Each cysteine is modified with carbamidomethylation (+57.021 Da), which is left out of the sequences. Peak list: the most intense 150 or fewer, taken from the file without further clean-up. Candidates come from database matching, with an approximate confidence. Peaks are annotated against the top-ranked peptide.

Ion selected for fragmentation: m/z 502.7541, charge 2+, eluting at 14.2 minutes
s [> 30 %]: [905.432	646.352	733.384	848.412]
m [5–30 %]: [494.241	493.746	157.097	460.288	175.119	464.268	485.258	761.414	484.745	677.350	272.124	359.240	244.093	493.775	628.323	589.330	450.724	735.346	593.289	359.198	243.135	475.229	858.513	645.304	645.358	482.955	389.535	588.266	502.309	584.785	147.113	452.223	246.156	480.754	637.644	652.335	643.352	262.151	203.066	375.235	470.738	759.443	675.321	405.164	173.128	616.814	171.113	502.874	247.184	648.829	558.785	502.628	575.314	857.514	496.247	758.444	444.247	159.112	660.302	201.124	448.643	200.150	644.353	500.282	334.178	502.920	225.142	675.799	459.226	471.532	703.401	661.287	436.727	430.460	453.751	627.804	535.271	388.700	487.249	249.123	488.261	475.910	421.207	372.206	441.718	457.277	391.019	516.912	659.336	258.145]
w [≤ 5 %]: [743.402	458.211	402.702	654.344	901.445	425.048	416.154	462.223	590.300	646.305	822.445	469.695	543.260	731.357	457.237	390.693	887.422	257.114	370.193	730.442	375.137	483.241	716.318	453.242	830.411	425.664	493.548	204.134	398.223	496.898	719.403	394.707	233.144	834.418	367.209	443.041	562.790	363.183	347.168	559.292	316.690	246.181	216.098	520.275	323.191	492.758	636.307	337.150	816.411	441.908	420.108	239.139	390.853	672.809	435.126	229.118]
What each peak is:
m/z 175.119: y1
m/z 246.156: y2
m/z 359.240: y3
m/z 460.288: y4
m/z 589.330: y5
m/z 646.352: y6
m/z 733.384: y7
m/z 848.412: y8
m/z 905.432: y9
m/z 157.097: b2
m/z 272.124: b3
m/z 887.422: y9-H2O
m/z 493.746: p-H2O²⁺
m/z 494.241: p-NH3²⁺
Call: VGDSGETLAR (secure)
Formula: C40H69N13O17
Calculated monoisotopic mass: 1003.4934 Da
Precursor error: +0.2 ppm
Explained intensity: 32%
Bond coverage: 9 of 9
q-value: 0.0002

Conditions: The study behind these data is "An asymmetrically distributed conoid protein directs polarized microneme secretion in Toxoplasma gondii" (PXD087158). Origin (species): Toxoplasma gondii ME49. Sample conditions: extract: streptavidin enrichment of biotinylated proteins, in-gel tryptic digest. Cleaved with trypsin.